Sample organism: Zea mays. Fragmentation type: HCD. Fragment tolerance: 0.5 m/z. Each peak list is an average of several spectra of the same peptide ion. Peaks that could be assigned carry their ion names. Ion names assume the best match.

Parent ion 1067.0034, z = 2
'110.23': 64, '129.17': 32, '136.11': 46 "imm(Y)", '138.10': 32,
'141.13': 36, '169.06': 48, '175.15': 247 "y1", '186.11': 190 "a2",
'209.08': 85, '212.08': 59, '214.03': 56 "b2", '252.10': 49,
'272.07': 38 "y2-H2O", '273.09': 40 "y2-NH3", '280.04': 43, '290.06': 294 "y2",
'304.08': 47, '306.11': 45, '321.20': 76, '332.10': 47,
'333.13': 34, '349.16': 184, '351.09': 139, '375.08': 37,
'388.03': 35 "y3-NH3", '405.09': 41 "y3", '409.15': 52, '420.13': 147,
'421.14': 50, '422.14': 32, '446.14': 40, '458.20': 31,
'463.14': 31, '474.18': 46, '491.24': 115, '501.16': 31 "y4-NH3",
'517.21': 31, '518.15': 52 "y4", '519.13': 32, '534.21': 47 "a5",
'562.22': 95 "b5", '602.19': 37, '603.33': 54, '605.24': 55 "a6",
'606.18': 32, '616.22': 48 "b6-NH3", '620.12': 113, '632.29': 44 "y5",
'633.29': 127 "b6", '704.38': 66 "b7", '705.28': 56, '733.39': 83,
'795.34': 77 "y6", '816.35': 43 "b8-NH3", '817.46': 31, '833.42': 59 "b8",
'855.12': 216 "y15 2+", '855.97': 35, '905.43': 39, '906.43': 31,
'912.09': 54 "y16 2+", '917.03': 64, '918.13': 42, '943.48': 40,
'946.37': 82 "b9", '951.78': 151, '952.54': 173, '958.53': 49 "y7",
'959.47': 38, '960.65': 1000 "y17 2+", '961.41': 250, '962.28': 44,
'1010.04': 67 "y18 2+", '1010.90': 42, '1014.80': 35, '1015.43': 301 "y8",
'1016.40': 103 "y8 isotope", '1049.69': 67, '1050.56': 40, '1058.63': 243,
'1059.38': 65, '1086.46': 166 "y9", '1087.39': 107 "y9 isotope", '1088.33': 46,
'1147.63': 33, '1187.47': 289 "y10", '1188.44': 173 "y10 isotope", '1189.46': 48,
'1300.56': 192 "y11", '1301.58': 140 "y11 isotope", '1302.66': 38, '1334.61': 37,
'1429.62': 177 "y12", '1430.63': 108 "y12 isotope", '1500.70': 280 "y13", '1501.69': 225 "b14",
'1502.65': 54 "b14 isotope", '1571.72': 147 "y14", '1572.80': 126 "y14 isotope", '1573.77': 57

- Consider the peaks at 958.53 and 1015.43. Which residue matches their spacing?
  Delta = 56.90; match: glycine (G) (residue mass 57.02).

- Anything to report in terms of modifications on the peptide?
  No.

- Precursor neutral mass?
  A neutral mass of 2131.992 Da follows from (m/z − 1.00728) × 2.

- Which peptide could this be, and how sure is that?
  NVPNHAAELTAGYYNLDDR
Conf.: 0.99

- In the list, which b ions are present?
  b2, b5, b6, b7, b8, b9 and b14.

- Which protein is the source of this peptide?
  Beta-amylase (BMY1, P55005), residues 302 to 320.

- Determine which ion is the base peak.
  m/z 960.65 is y17 2+: the last 17 residues (PNHAAELTAGYYNLDDR), charge 2+.